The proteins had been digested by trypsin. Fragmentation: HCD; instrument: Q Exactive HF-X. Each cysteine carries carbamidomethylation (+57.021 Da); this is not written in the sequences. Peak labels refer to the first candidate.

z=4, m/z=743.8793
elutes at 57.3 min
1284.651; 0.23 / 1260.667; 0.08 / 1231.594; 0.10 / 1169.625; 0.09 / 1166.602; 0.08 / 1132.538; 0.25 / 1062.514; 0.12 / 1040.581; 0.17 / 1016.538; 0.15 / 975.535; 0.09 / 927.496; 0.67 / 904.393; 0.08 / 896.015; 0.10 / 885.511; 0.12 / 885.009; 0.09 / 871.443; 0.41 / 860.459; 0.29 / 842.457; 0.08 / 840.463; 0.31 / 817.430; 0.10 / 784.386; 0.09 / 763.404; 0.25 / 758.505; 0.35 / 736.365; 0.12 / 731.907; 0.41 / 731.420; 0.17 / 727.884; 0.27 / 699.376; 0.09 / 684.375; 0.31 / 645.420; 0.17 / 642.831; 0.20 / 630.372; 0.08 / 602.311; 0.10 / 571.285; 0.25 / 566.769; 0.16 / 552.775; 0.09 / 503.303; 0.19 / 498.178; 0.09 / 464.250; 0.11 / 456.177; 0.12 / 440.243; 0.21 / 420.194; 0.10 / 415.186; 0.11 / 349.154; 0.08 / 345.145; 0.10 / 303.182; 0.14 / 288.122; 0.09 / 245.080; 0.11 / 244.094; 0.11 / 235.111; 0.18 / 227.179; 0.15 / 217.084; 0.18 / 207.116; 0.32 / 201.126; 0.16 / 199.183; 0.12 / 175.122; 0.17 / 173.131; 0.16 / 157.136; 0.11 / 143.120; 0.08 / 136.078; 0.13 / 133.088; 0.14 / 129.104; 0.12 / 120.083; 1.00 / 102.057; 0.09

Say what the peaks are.
175.12 → y1 +R
303.18 → y2 +Q
440.24 → y3 +H
571.29 → y4 +M
684.38 → y5 +L
840.46 → y7 +GV
927.50 → y8 +S
464.25 → y8++
1040.58 → y9 +I
1169.63 → y10 +E
1284.65 → y11 +D
642.83 → y11++
699.38 → y12++ +I
727.88 → y13++ +G
763.40 → y14++ +A
871.44 → y16++ +SE
235.11 → b2 +FS
349.15 → b3 +N
420.19 → b4 +A
784.39 → b7 +INH
1132.54 → b10 +YNA
566.77 → b10++
1231.59 → b11 +V
207.12 → a2
173.13 → int IS-CO
201.13 → int IS
217.08 → int SE
245.08 → int DE
288.12 → int SEA
345.15 → int SEAG
415.19 → int GIDE
102.06 → imm E
120.08 → imm F
136.08 → imm Y

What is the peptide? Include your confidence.
FSNAINHYNAVSEAGIDEISGVLMHQR
Match probability: 0.90
Close rivals: none
Probable second peptide in the scan: HPIIALLPDQNGVEDLGGTLR (3+, m/z 743.42): y5 503.30, b6 645.42, b7 758.51, y8 860.46